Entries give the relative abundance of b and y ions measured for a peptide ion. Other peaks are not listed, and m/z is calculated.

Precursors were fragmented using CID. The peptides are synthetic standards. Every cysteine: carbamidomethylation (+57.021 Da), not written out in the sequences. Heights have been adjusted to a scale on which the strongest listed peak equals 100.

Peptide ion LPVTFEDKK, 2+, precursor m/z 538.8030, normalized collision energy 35
260.14 3 y4^2
275.21 16 y2
384.20 1 y6^2
390.23 32 y3
411.26 5 b4
433.73 1 y7^2
465.75 2 b8^2
482.26 27 y8^2
519.28 40 y4
558.33 90 b5
687.37 100 b6
802.40 20 b7
930.49 23 b8
963.51 26 y8

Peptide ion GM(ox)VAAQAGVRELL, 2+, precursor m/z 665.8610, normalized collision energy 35
205.06 2 b2
245.19 2 y2
304.13 3 b3
374.23 1 y3
375.17 4 b4
446.21 5 b5
479.25 3 b10^2
530.33 24 y4
543.77 32 b11^2
563.83 2 y11^2
574.27 5 b6
600.31 100 b12^2
629.40 6 y5
637.35 2 y12^2
645.30 8 b7
686.42 17 y6
702.32 3 b8
757.46 15 y7
801.39 14 b9
885.52 11 y8
956.55 11 y9
957.49 13 b10
1027.59 7 y10
1086.54 10 b11
1126.66 3 y11
1199.62 1 b12

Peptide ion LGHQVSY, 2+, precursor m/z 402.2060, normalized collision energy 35
182.08 80 y1
269.11 63 y2
308.17 7 b3
311.67 14 b6^2
368.18 4 y3
436.23 9 b4
496.24 4 y4
535.30 71 b5
622.33 100 b6
690.32 3 y6